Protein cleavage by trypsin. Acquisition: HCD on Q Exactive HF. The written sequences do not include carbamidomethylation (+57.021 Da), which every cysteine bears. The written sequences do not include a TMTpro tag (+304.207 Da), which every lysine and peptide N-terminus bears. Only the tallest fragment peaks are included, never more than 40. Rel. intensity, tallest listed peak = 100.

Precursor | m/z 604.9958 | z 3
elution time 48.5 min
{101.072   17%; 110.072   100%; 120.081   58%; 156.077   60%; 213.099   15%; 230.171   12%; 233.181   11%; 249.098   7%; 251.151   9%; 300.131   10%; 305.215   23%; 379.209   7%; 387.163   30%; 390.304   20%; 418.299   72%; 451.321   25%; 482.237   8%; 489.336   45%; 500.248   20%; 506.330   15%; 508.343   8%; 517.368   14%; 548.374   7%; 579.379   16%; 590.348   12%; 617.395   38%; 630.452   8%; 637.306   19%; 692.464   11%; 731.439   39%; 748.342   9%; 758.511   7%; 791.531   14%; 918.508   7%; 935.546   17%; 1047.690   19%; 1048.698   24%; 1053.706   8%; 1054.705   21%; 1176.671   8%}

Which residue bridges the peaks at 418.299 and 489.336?
A residue mass of 71.037, that of alanine (A), matches the observed gap of 71.037.

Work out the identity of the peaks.
156.08 [y1 +H] | 213.10 [y2 +G] | 300.13 [y3 +S] | 387.16 [y4 +S] | 500.25 [y5 +L] | 637.31 [y6 +H] | 418.30 [b1 +I] | 489.34 [b2 +A] | 617.40 [b3 +Q] | 731.44 [b4 +N] | 1176.67 [b8] | 482.24 [y5-H2O] | 748.34 [y7-NH3] | 918.51 [b6-NH3] | 390.30 [a1] | 251.15 [HL internal] | 379.21 [LQH internal] | 101.07 [Q immonium] | 110.07 [H immonium] | 120.08 [F immonium] | 305.22 [whole tag]

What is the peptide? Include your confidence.
IAQNFGLQHLSSGH
Match probability: 0.99

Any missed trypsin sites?
No, none.

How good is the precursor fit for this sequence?
The calculated m/z equals 604.9941; accordingly, the error equals +2.9 ppm.

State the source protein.
Adenylate kinase 4, mitochondrial (AK4, P27144), residues 25 to 38.

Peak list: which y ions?
y1, y2, y3, y4, y5 and y6.